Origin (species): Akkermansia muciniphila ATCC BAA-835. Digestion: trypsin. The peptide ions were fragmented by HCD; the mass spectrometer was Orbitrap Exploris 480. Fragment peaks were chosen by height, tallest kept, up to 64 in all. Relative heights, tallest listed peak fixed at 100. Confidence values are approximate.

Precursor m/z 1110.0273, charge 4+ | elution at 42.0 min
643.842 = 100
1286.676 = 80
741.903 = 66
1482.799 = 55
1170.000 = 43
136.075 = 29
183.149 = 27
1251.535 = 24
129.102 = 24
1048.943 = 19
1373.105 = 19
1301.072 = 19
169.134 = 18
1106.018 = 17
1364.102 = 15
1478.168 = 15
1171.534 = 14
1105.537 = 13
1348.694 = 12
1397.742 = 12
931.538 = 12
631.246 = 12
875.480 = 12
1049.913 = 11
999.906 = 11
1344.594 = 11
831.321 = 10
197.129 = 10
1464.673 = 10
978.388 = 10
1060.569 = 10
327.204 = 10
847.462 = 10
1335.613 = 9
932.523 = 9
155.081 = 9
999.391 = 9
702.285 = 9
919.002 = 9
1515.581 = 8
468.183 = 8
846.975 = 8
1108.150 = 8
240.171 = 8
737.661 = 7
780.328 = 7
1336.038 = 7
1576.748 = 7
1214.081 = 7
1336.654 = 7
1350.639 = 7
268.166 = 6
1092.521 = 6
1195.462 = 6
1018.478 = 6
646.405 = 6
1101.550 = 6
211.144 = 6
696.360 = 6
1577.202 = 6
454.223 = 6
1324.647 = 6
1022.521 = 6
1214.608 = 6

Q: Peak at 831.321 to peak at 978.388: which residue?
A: The match is phenylalanine (F): gap 147.067, residue mass 147.068.

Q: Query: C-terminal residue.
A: Lysine, K.

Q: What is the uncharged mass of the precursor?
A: With 1.00728 as the proton mass, (m/z − 1.00728) × 4 = 4436.080 Da.

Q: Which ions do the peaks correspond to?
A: y5 at 646.405 | y8 +GEV at 931.538 | y9 +E at 1060.569 | y11 +PE at 1286.676 | y11^2 at 643.842 | y13 +PV at 1482.799 | y13^2 at 741.903 | y15^2 +PI at 846.975 | y16^2 +G at 875.480 | y17^2 +S at 919.002 | y25^2 at 1397.742 | b4 at 468.183 | b5 +Y at 631.246 | b6 +A at 702.285 | b7 +E at 831.321 | b8 +F at 978.388 | b13 at 1515.581 | b17^2 at 999.391 | b18^2 +V at 1048.943 | b20^2 +LE at 1170.000 | b20^3 at 780.328 | b21^2 +Y at 1251.535 | b22^2 +V at 1301.072 | b23^2 +S at 1344.594 | b24^2 +G at 1373.105 | b26^2 +PI at 1478.168 | y1-H2O at 129.102 | b24-H2O^2 at 1364.102 | parent-H2O^4 at 1105.537 | GP internal at 155.081 | PV-CO internal at 169.134 | PI-CO internal at 183.149 | PV internal at 197.129 | PI internal at 211.144 | GPI internal at 268.166 | PQEVLE internal at 696.360 | imm. Y at 136.075

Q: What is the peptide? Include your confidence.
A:
* SENHYAEFSECSMKPQEVLEYVSGPIPVPEEGEVLVRMK (fairly confident)

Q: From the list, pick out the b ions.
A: b4, b5, b6, b7, b8, b13, b17, b18, b20, b21, b22, b23, b24 and b26.

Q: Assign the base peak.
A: It is y11^2 at m/z 643.842: the last 11 residues (PEEGEVLVRMK), charge 2+.

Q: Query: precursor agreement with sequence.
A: Using the theoretical m/z of 1110.0326, one obtains an error of -4.8 ppm.